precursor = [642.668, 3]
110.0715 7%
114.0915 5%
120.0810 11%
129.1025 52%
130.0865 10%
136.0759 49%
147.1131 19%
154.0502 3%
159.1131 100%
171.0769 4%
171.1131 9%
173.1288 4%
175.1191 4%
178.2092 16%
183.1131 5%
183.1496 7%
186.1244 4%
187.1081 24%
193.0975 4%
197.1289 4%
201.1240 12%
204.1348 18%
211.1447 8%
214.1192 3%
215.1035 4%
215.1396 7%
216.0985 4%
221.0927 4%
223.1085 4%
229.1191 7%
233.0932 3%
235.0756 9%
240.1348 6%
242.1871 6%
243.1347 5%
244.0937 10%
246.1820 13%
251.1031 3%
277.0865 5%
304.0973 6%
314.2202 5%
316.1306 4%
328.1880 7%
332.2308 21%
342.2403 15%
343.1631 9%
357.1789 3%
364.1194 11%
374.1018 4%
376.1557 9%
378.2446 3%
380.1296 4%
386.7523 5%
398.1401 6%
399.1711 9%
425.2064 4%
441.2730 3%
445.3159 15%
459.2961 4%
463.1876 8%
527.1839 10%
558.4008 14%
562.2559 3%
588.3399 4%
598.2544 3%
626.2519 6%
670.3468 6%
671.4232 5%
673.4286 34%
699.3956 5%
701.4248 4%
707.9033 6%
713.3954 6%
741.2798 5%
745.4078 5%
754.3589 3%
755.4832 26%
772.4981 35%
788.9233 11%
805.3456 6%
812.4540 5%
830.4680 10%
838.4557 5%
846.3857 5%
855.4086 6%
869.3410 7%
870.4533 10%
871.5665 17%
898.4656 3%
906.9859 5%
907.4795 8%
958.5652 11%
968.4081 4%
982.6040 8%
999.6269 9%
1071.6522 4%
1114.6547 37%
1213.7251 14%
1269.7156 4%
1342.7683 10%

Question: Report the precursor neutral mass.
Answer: Applying (m/z − 1.00728) × 3 yields 1924.982 Da.

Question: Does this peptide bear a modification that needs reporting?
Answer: Yes, it bears oxidation on M5.

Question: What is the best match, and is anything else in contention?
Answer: SVYSM[Oxidation]EVDQVVDLLKGK
How sure: near certain

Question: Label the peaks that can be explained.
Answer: y1-H2O at 129.1025, y1-NH3 at 130.0865, Y immonium at 136.0759, y1 at 147.1131, a2 at 159.1131, y2-H2O at 186.1244, b2 at 187.1081, EV-CO internal at 201.1240, y2 at 204.1348, VD internal at 215.1035, DQ-CO internal at 216.0985, YS-CO internal at 223.1085, EV internal at 229.1191, YS-H2O internal at 233.0932, SM[Oxidation] internal at 235.0756, LK internal at 242.1871, DQ internal at 244.0937, YS internal at 251.1031, M[Oxidation]E internal at 277.0865, y3-H2O at 314.2202, VDL internal at 328.1880, y3 at 332.2308, VDQ internal at 343.1631, SM[Oxidation]E internal at 364.1194, M[Oxidation]EV internal at 376.1557, YSM[Oxidation]-H2O internal at 380.1296, y7++ at 386.7523, YSM[Oxidation] internal at 398.1401, VDLL internal at 441.2730, y4 at 445.3159, SM[Oxidation]EV internal at 463.1876, YSM[Oxidation]E internal at 527.1839, y5 at 558.4008, y6 at 673.4286, y13-CH4SO++ at 713.3954, y13++ at 745.4078, y7 at 772.4981, y14++ at 788.9233, y15-CH4SO++ at 838.4557, y15++ at 870.4533, y8 at 871.5665, y9-NH3 at 982.6040, y9 at 999.6269, y10 at 1114.6547, y11 at 1213.7251, y12 at 1342.7683

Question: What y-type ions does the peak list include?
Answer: y1, y2, y3, y4, y5, y6, y7, y8, y9, y10, y11, y12, y13, y14 and y15.